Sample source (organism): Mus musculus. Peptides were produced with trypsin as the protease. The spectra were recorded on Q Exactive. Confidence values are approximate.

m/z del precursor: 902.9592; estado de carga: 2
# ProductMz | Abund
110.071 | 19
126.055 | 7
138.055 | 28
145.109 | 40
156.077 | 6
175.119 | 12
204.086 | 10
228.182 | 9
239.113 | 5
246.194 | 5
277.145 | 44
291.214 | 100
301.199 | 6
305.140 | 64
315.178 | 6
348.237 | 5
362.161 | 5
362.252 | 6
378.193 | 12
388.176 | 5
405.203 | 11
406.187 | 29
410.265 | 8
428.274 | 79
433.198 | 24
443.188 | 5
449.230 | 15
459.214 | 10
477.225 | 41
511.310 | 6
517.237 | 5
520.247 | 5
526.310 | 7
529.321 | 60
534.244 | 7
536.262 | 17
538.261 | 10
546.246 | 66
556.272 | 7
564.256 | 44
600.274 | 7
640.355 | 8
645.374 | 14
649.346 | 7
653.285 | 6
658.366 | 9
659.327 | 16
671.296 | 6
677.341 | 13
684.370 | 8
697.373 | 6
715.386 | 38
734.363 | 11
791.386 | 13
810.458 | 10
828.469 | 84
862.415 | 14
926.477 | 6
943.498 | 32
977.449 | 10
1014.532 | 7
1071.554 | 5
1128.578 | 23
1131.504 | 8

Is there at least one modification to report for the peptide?
Yes, list an iTRAQ 4-plex tag on the N-terminus, carbamidomethylation on C1, deamidation on N9 and an iTRAQ 4-plex tag on K15.

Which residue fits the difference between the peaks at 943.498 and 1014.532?
The spacing of 71.034 matches alanine (A), whose residue mass is 71.037.

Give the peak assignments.
291.214: y1+, 428.274: y2+, 529.321: y3+, 658.366: y4+, 715.386: y5+, 828.469: y6+, 943.498: y7+, 1014.532: y8+, 1071.554: y9+, 1128.578: y10+, 305.140: b1+, 406.187: b2+, 477.225: b3+, 564.256: b4+, 677.341: b5+, 734.363: b6+, 791.386: b7+, 862.415: b8+, 977.449: b9+, 410.265: y2-H2O+, 511.310: y3-H2O+, 640.355: y4-H2O+, 697.373: y5-H2O+, 810.458: y6-H2O+, 926.477: y7-NH3+, 388.176: b2-H2O+, 459.214: b3-H2O+, 546.246: b4-H2O+, 659.327: b5-H2O+, 277.145: a1+, 378.193: a2+, 449.230: a3+, 536.262: a4+, 649.346: a5+, 239.113: internal-TH, 110.071: imm. H, 145.109: cleaved tag

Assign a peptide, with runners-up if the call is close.
(+144.10)-C(+57.02)TASLGGAN(+0.98)LGETHK(+144.10)
P(correct): 99%
Competing matches: none

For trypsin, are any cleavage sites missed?
No site was missed.

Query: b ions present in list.
b1, b2, b3, b4, b5, b6, b7, b8 and b9.